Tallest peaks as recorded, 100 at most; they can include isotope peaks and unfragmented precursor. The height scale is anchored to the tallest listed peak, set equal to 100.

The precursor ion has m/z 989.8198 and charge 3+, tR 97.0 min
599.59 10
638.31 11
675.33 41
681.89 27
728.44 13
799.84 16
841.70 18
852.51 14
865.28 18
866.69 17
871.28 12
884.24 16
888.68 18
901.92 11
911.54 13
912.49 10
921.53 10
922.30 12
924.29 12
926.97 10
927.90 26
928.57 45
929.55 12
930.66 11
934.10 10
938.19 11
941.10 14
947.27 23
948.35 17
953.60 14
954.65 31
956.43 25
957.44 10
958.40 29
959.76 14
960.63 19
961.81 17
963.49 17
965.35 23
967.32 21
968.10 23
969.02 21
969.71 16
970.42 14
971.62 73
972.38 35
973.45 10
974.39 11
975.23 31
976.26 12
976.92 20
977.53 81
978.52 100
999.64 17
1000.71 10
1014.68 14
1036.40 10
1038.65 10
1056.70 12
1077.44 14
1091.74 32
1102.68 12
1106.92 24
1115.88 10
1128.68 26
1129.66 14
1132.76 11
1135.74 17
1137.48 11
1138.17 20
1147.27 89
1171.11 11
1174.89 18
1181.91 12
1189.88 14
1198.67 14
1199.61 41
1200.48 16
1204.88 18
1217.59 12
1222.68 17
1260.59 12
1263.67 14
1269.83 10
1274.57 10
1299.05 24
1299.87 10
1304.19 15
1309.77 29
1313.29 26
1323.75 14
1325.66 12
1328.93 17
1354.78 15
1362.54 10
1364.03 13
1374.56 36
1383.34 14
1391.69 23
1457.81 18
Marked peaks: 728.44 = y6, 928.57 = y8 +SL, 999.64 = y9 +A, 1128.68 = y10 +E, 1199.61 = y11 +A, 1263.67 = y22++, 1364.03 = y24++ +EA, 1269.83 = b11, 929.55 = y8 M+1, 1000.71 = y9 M+1, 1129.66 = y10 M+1, 1200.48 = y11 M+1
Peptide: QLEAEKLELQSALE(+57.02)EAEASLEHEEGK
Certainty: doubtful
Next best: QLEAEKLELQSALEE(+57.02)AEASLEHEEGK (doubtful); QLEAEK(+57.02)LELQSALEEAEASLEHEEGK (doubtful)
The site of the modification is ambiguous.
Observed mass: 2966.438 Da

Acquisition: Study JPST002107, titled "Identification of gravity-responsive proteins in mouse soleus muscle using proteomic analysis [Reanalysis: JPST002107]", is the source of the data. The biological material was derived from Mus musculus. Experimental condition: strain: C57BL/6J; material: soleus muscle; treatment: hindlimb unloading. Enzyme: trypsin. Source instrument: LTQ Orbitrap Elite. MS2 resolution: low (0.5 m/z tolerance).